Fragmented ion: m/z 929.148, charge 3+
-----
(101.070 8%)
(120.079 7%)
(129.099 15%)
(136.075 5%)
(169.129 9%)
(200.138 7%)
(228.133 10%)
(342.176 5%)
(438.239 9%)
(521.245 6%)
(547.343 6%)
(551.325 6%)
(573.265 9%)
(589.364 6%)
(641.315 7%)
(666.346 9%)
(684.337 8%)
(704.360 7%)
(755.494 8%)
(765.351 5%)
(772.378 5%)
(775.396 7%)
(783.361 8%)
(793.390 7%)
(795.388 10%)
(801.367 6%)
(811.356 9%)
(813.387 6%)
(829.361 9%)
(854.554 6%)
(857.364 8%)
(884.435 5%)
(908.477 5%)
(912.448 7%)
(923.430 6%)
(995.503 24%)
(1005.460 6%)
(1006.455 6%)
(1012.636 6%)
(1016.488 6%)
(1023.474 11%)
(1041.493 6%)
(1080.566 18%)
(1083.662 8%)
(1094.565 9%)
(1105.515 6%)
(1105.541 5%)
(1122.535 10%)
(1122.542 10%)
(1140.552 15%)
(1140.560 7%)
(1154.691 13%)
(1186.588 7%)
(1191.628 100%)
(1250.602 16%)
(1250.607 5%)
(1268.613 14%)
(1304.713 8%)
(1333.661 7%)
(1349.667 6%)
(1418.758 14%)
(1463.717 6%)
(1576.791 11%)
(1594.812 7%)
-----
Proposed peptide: QQAKPEEETVQVNLPVSLEDLFSGK [very strong]
Modified residues: none | Calculated monoisotopic mass: 2784.4182 Da | Explained intensity: 58% | Cleavages seen: 13 of 24 | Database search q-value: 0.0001 | Neutral mass: 2784.422 Da | Order not shown by the fragments: Q1-T9, F22-K25
Interpreted peaks:
y(11)+: 1191.628
y(9)+: 995.503
b(11)-H2O+: 1250.602
b(10)+: 1140.552
y(13)+: 1418.758
b(11)+: 1268.613
b(9)-H2O+: 1023.474
b(14)-H2O+: 1576.791
y(7)+: 795.388
b(10)-H2O+: 1122.542
internal VQ: 228.133
y(4)+: 438.239
y(6)+: 666.346
y(10)+: 1094.565
b(12)++: 684.337
y(12)+: 1304.713
a(1)+: 101.070
internal AK: 200.138
internal PVSLED: 641.315
b(14)+: 1594.812
imm. F: 120.079
b(7)-H2O+: 793.390
b(12)-H2O+: 1349.667
b(9)++: 521.245
b(9)+: 1041.493
b(13)-H2O+: 1463.717
y(5)+: 551.325
internal QVN: 342.176
y(8)+: 908.477

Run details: Protease for the digest: trypsin.